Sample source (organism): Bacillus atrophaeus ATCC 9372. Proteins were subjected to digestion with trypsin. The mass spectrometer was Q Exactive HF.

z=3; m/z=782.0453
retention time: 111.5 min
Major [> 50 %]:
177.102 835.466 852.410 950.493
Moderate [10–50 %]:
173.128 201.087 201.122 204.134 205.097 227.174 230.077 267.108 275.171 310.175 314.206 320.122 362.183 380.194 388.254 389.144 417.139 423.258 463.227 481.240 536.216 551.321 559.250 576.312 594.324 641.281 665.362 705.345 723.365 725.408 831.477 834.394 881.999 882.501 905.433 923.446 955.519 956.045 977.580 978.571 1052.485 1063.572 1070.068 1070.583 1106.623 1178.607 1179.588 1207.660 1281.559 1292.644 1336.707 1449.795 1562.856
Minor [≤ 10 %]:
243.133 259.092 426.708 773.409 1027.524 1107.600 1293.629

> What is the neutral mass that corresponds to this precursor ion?
2343.114 Da, where the mass equals 3 times (m/z − 1.00728).

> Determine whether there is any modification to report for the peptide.
No reportable modification.

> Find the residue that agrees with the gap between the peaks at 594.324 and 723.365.
The observed gap, 129.041, agrees with the residue mass of glutamate (E), 129.043.

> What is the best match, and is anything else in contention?
* HELTIEEAENDLDGLNYLAGK: very strong, 99%

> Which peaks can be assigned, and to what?
201.087,EA internal
204.134,y2
230.077,ND internal
243.133,EL internal
259.092,EE internal
267.108,b2
275.171,y3
362.183,b6^2+
380.194,b3
388.254,y4
426.708,b7^2+
463.227,b4-H2O
481.240,b4
551.321,y5
576.312,b5-H2O
594.324,b5
641.281,b11^2+
665.362,y6
723.365,b6
834.394,b7-H2O
835.466,y8
852.410,b7
905.433,b8-H2O
923.446,b8
950.493,y9
1052.485,b9
1063.572,y10
1178.607,y11
1281.559,b11
1292.644,y12

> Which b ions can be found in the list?
b2, b3, b4, b5, b6, b7, b8, b9 and b11.

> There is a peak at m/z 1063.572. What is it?
Identity of m/z 1063.572: y10 - the last 10 residues (LDGLNYLAGK), charge 1+.

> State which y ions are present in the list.
y2, y3, y4, y5, y6, y8, y9, y10, y11 and y12.

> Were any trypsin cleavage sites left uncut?
Zero.